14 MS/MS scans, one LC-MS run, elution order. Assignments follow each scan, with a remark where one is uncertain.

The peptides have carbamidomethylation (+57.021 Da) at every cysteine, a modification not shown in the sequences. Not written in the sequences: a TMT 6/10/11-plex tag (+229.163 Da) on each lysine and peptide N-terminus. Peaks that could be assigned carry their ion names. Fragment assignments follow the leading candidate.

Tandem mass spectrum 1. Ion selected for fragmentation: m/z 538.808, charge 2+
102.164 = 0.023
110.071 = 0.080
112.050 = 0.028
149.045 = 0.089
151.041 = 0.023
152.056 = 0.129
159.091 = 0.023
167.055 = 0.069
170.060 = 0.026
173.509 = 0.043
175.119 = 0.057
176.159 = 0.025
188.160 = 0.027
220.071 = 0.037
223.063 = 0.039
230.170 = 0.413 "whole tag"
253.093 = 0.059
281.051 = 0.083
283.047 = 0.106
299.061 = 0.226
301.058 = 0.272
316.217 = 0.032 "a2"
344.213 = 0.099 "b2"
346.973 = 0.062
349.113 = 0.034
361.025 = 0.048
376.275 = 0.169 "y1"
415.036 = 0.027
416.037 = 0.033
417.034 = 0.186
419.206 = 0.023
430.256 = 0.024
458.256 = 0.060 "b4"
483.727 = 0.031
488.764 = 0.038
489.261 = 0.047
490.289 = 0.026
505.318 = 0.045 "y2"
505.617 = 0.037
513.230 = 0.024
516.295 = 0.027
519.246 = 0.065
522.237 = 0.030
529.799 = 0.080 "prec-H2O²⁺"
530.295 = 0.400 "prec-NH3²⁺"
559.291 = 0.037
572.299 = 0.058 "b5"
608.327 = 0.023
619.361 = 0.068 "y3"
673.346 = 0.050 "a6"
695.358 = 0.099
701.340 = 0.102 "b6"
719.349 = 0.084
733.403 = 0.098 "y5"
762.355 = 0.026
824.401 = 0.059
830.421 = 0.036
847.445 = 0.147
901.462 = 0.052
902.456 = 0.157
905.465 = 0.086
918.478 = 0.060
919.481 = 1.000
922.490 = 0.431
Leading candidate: GGGGNEK (90%)

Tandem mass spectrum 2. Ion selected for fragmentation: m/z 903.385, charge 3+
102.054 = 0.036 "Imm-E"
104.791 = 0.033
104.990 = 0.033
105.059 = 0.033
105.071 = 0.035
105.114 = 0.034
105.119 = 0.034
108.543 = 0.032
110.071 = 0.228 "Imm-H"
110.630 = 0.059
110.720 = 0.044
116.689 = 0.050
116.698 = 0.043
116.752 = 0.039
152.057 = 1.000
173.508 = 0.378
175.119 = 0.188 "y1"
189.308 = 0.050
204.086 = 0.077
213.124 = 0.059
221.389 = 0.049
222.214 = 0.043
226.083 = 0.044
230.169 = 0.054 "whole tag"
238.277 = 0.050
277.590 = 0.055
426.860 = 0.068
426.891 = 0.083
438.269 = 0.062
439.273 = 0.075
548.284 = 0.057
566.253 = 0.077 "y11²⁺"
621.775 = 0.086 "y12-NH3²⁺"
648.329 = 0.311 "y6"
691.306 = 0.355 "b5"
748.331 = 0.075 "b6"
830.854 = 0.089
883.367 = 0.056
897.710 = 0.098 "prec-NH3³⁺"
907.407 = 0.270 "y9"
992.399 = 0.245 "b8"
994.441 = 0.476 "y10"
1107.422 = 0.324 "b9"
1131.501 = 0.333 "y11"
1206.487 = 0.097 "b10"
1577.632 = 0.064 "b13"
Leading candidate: DSGSDGEDDVNEQHSGSDTGSVER (90%)

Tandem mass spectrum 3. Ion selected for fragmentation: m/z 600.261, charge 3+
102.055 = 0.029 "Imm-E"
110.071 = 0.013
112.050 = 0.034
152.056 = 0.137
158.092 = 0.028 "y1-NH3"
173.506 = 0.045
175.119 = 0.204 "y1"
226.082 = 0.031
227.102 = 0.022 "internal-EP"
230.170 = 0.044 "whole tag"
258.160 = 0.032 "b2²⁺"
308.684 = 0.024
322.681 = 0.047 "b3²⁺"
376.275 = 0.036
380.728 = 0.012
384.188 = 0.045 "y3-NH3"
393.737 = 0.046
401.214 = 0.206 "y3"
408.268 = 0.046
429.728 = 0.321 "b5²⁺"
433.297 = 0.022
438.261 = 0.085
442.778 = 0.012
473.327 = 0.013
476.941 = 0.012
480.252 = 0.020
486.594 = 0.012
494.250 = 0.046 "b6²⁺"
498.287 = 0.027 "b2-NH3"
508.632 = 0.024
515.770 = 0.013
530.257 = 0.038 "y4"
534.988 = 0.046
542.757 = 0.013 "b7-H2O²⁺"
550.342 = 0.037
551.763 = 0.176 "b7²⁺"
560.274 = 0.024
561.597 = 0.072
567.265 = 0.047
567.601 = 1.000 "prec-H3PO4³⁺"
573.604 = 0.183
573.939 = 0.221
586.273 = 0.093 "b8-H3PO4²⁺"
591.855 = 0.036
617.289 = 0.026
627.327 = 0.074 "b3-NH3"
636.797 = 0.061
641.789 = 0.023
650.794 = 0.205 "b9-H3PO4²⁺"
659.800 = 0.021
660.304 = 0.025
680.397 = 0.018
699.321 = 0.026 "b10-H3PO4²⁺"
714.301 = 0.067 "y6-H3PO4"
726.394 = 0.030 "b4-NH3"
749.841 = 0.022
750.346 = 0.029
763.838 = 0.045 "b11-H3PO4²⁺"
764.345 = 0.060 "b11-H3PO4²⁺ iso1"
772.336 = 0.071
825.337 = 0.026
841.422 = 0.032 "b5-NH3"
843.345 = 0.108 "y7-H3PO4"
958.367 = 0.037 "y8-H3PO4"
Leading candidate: EREVDEDS(ph)EPER (99%)

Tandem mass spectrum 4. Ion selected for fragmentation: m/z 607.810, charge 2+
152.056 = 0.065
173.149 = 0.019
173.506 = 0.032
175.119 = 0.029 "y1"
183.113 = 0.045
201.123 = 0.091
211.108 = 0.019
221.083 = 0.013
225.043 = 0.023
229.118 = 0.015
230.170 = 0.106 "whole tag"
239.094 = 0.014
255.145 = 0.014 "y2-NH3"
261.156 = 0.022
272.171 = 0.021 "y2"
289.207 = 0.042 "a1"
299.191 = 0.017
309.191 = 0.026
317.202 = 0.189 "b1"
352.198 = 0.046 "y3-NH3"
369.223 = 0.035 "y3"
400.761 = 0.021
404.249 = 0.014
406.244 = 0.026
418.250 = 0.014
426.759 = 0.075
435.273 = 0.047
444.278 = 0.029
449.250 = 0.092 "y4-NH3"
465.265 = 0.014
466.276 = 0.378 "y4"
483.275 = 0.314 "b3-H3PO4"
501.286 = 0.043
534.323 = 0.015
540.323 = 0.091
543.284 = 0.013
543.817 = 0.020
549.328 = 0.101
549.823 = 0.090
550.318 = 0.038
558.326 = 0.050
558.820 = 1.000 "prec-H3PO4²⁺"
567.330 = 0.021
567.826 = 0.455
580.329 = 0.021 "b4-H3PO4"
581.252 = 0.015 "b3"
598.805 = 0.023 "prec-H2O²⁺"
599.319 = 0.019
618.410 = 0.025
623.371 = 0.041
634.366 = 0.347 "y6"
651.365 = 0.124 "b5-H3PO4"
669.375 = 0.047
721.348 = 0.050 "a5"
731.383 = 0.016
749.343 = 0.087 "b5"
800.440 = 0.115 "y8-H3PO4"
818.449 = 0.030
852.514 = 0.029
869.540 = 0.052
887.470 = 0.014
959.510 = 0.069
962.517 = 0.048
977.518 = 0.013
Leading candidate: SPS(ph)PAPPPR (75%) / S(ph)PSPAPPPR (25%)
Localization is not certain.

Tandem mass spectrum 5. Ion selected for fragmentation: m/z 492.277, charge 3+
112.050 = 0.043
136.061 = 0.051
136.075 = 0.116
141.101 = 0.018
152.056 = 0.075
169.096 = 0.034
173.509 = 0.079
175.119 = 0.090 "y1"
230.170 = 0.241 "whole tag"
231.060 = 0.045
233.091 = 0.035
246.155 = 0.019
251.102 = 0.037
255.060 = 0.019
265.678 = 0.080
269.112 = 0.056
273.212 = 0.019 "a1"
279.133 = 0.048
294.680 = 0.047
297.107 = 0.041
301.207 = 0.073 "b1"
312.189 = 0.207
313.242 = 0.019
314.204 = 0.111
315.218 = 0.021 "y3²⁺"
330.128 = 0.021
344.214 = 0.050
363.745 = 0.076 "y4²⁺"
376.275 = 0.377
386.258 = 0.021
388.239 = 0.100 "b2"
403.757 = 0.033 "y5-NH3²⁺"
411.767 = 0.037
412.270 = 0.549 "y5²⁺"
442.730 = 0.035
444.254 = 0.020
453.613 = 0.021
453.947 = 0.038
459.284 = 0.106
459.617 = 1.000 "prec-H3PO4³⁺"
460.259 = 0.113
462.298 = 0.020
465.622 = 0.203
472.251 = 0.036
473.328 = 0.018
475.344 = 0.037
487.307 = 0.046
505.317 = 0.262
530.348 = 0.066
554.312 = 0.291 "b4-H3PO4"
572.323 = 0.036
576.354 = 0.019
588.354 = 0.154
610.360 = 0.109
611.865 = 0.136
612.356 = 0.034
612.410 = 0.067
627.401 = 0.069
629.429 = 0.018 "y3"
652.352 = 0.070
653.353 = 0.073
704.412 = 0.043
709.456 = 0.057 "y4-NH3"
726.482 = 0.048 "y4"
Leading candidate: ASPS(ph)PPPKR (98%)

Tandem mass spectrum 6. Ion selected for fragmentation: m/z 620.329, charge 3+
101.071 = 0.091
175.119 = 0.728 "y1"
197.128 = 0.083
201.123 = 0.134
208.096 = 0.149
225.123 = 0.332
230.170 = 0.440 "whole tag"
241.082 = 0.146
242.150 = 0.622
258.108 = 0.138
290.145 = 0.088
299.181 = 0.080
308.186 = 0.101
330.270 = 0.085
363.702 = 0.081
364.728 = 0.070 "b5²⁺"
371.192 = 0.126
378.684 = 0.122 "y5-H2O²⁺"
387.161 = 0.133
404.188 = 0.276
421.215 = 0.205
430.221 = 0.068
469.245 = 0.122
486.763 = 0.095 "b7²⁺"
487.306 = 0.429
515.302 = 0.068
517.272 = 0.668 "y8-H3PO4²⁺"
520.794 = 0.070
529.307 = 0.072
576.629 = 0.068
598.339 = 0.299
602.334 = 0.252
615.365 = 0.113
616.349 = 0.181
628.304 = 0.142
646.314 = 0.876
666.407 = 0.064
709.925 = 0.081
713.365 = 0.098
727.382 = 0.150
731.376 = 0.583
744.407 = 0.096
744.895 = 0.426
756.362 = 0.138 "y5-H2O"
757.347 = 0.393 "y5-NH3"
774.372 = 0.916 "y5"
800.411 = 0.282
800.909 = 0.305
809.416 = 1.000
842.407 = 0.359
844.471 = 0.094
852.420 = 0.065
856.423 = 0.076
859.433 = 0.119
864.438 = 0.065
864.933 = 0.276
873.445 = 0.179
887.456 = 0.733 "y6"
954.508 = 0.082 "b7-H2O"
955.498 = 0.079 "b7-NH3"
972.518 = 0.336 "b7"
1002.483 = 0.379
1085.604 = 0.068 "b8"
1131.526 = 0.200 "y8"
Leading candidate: AALSRDEILRYS(ph)R (55%) / AALSRDEILRY(ph)SR (30%)
Localization is not certain.

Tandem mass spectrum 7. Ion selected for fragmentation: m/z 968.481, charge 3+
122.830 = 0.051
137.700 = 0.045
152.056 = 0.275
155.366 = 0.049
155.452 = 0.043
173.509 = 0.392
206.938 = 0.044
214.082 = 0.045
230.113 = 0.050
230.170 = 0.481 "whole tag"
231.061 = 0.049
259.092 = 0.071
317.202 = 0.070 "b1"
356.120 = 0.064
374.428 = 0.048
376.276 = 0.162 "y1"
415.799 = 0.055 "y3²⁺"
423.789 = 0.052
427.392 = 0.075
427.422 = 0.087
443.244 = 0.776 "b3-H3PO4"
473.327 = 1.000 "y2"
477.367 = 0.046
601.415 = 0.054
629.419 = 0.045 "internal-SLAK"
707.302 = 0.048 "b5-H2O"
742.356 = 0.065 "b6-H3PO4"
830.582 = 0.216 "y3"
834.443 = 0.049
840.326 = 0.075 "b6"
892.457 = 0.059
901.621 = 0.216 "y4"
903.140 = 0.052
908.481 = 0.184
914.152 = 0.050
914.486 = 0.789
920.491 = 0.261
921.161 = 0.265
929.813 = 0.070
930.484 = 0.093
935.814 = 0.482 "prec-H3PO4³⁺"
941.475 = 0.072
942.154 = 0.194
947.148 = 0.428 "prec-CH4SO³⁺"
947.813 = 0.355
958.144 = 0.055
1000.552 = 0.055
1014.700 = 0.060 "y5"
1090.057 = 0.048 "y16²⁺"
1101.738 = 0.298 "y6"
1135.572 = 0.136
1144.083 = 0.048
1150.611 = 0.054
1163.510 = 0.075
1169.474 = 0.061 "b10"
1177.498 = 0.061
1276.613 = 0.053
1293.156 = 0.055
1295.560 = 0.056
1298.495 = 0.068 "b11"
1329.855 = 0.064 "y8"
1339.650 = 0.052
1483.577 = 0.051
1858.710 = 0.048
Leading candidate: SGS(ph)PSDNSGAEEM(ox)EVSLAKPK (98%)

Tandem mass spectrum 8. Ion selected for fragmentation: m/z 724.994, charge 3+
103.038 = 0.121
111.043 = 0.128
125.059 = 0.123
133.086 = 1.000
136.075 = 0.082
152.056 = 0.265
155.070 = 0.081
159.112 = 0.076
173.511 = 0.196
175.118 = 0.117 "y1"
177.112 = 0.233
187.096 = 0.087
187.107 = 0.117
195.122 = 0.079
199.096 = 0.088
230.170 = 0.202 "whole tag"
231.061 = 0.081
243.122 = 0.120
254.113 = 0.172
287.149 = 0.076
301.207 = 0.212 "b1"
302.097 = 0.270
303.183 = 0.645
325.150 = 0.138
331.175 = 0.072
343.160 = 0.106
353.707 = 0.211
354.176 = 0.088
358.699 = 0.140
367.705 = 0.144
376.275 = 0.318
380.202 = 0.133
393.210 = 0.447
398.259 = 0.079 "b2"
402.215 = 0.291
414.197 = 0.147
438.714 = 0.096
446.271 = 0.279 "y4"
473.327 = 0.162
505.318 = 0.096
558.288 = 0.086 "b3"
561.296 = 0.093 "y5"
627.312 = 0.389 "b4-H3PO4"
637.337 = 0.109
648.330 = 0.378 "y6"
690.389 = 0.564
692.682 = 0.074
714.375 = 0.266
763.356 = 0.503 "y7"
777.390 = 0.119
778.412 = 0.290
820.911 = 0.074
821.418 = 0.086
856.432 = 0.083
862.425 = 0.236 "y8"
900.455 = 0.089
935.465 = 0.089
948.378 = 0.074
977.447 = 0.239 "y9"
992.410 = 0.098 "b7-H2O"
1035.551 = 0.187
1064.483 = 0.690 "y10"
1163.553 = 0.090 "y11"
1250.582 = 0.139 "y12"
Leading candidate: APCS(ph)PTSVSDVDSDALSR (98%)

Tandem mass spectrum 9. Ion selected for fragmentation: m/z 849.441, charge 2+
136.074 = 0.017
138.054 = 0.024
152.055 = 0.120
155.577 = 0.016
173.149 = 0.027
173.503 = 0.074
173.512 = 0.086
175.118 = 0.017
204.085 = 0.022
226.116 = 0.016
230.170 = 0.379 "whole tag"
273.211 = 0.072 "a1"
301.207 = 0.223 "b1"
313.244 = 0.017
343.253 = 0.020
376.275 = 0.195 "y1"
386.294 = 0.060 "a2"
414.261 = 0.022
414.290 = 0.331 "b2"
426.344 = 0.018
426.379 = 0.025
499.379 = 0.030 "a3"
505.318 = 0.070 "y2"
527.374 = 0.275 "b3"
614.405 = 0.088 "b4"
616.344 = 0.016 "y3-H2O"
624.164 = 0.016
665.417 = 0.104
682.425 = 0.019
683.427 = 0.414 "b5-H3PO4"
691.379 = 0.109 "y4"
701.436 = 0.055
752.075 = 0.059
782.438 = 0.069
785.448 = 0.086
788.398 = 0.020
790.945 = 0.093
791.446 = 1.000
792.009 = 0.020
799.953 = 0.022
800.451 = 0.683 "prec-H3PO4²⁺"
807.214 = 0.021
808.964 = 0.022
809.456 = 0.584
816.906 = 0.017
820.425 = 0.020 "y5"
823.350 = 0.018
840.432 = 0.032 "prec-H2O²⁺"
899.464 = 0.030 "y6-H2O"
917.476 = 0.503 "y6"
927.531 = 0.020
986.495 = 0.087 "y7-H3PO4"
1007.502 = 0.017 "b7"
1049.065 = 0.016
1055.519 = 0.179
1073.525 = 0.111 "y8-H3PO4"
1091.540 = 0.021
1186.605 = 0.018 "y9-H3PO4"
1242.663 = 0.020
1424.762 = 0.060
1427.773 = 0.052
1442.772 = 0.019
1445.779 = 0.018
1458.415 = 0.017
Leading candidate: ALLSS(ph)PEGEEK (99%)

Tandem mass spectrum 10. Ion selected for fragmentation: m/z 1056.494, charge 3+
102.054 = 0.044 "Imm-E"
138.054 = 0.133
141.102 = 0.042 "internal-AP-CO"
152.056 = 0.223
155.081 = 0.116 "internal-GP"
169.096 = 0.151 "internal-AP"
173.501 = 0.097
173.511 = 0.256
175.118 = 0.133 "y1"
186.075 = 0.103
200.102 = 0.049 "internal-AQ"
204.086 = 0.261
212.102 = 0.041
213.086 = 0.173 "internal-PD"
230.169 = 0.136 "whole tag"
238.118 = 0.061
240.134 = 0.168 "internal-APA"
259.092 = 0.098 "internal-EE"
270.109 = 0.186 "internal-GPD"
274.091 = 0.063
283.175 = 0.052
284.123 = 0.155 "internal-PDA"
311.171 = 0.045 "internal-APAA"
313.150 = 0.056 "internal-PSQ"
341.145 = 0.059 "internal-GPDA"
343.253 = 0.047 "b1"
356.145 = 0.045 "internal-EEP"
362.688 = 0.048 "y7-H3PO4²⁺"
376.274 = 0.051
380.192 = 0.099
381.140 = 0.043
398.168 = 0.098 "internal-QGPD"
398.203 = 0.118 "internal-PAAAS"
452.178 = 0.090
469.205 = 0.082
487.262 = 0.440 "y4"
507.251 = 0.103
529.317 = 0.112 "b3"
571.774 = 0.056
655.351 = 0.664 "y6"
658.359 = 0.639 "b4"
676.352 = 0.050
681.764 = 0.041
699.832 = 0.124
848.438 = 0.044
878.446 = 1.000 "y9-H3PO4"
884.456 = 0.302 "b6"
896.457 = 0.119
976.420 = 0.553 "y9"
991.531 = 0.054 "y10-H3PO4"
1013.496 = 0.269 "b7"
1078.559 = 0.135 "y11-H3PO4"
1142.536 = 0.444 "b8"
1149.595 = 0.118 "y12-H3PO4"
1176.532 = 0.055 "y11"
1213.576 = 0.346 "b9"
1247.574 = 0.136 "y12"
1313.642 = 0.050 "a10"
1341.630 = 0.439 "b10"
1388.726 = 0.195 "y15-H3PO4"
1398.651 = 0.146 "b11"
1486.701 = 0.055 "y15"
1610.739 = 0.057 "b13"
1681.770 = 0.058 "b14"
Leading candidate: LGEEPEEEAQGPDAPAAASLPGS(ph)PAPSQR (99%)

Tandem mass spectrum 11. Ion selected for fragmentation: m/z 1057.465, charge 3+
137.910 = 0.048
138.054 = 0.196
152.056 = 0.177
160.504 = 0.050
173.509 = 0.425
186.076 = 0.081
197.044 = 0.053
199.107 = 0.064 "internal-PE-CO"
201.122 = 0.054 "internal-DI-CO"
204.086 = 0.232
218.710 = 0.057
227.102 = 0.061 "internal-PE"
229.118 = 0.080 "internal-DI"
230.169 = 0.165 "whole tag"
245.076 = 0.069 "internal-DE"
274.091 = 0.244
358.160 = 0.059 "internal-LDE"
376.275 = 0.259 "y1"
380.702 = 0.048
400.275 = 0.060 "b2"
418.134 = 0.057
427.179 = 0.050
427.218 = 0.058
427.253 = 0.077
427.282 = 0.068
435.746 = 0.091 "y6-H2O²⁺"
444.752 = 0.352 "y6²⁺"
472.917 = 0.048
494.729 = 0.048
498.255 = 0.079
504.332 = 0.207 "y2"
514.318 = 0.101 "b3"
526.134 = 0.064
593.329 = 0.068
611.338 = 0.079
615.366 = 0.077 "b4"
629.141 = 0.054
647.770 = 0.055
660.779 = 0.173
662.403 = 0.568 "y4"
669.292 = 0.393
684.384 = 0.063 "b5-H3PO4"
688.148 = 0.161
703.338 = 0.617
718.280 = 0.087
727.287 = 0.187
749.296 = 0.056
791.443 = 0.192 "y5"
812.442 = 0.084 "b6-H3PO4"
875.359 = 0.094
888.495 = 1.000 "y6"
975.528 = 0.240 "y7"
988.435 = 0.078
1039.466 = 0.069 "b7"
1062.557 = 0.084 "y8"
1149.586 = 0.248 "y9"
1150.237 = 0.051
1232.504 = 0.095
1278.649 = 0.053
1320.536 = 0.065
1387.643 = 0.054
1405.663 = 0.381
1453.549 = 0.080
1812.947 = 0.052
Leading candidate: GLNTS(ph)QES(ph)DDDILDESSSPEGTQK (98%)

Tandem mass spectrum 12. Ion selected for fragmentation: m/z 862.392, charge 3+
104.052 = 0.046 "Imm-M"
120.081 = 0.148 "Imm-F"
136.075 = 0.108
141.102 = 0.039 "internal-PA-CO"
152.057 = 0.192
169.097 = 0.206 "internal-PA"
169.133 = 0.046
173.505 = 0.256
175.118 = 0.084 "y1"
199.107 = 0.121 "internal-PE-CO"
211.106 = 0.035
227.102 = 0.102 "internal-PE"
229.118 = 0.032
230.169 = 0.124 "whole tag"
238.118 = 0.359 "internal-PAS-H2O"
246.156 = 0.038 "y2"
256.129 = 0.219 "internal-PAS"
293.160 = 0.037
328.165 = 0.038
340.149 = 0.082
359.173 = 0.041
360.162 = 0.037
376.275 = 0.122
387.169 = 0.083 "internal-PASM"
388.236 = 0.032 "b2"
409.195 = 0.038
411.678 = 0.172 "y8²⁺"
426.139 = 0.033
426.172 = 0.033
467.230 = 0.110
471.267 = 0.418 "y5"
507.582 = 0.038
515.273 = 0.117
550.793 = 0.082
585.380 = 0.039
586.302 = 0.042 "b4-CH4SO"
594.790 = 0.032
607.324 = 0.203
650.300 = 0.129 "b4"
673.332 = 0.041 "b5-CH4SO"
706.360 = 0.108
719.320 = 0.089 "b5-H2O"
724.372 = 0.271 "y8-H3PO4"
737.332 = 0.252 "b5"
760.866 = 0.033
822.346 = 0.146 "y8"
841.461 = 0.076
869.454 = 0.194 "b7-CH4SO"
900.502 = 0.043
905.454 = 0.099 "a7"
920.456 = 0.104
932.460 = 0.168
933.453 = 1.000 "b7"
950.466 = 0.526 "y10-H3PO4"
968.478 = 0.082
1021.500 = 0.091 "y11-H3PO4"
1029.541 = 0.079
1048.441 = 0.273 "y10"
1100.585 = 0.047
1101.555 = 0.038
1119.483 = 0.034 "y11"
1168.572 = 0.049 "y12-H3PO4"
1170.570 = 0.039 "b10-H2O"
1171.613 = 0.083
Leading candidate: SAM(ox)DSPVPASMFAPEPSS(ph)PGAAR (85%) / SAM(ox)DSPVPASMFAPEPS(ph)SPGAAR (10%)
Localization is not certain.

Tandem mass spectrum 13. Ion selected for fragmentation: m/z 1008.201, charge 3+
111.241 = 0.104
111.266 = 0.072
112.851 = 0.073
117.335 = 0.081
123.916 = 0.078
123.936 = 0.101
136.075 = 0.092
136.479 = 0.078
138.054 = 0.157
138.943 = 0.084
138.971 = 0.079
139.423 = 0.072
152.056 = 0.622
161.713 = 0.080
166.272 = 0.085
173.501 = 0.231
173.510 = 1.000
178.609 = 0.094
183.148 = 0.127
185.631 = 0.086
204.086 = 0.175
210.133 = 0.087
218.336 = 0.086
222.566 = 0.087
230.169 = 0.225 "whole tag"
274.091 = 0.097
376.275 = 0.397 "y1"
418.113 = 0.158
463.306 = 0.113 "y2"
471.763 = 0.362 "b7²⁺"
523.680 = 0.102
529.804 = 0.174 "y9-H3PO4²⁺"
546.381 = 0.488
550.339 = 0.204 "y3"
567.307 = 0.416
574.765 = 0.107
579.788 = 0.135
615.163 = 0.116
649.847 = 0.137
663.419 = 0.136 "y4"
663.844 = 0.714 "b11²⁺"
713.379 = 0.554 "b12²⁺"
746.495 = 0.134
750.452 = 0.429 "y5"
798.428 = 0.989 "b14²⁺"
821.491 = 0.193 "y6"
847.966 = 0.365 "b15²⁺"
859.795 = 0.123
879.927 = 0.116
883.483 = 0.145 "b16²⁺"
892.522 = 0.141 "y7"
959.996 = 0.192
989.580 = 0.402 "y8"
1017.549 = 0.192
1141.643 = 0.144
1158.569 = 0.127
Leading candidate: ALRAEGDGTPEVLGVATS(ph)PAASLSSK (98%)

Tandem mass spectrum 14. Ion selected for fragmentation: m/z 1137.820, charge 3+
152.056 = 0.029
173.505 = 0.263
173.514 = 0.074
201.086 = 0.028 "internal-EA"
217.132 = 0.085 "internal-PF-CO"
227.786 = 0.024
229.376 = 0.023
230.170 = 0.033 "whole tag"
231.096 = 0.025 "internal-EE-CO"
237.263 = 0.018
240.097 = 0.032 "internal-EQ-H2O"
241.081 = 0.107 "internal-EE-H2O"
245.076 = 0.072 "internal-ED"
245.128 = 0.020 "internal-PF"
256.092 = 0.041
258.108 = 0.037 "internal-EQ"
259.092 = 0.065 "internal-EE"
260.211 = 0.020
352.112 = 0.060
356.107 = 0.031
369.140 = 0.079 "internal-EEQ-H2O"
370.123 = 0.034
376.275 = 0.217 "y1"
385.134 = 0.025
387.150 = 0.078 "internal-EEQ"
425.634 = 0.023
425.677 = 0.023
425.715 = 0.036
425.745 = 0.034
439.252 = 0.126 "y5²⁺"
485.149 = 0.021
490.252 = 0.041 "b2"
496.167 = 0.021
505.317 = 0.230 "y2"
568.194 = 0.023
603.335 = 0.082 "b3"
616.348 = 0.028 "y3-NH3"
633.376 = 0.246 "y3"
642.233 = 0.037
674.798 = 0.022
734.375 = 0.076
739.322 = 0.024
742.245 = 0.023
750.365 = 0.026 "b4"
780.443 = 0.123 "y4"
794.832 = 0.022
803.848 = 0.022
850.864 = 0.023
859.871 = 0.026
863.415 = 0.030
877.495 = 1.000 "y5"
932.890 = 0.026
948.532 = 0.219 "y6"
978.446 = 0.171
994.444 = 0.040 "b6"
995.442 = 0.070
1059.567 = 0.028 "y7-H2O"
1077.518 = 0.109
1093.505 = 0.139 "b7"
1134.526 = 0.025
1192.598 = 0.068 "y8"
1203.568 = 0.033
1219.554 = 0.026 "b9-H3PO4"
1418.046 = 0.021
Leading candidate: EMLM(ox)EDVGS(ph)EEEQEEEDEAPFQEK (99%)

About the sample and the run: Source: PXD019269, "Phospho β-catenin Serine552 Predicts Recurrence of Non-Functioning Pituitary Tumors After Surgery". The sample derives from Homo sapiens. Digestion: trypsin. Run on LTQ Orbitrap, fragmented with HCD.